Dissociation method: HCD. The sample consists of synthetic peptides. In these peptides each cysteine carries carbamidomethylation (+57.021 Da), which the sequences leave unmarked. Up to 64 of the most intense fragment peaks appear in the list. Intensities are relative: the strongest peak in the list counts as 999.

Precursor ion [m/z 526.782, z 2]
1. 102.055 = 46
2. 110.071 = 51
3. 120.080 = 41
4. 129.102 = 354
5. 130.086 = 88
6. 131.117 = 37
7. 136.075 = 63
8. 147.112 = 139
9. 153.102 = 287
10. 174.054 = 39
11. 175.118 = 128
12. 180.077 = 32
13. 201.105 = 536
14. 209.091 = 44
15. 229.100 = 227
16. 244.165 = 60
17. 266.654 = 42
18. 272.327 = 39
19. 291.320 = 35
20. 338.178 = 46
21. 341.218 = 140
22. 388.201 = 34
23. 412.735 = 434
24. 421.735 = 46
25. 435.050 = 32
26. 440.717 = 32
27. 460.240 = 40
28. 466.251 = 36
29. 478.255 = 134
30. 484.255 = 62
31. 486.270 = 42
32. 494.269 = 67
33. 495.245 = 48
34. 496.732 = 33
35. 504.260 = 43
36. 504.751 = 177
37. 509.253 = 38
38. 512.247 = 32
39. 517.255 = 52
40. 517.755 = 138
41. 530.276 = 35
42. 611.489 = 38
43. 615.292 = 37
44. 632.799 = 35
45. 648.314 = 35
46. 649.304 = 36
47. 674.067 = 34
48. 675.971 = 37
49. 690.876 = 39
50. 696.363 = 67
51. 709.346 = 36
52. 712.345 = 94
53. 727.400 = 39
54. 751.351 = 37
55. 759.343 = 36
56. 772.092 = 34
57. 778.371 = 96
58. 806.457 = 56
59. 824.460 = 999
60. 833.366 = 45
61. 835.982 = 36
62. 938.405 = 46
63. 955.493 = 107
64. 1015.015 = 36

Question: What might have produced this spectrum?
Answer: PMPTREPPK (99%)

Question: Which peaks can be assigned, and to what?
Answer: 824.460 y7 | 201.105 a2 | 412.735 y7++ | 129.102 y1-H2O | 229.100 b2 | 341.218 y3 | 147.112 y1 | 478.255 y8++ | 955.493 y8 | 712.345 b6 | 130.086 y1-NH3 | 244.165 y2 | 806.457 y7-H2O | 102.055 imm E | 727.400 y6

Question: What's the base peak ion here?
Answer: m/z 824.460 is y7: the last 7 residues (PTREPPK), charge 1+.

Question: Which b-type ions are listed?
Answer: b2 and b6.

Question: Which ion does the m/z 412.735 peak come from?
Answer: m/z 412.735, ion y7++, the last 7 residues (PTREPPK), charge 2+.

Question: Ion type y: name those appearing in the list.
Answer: y1, y2, y3, y6, y7 and y8.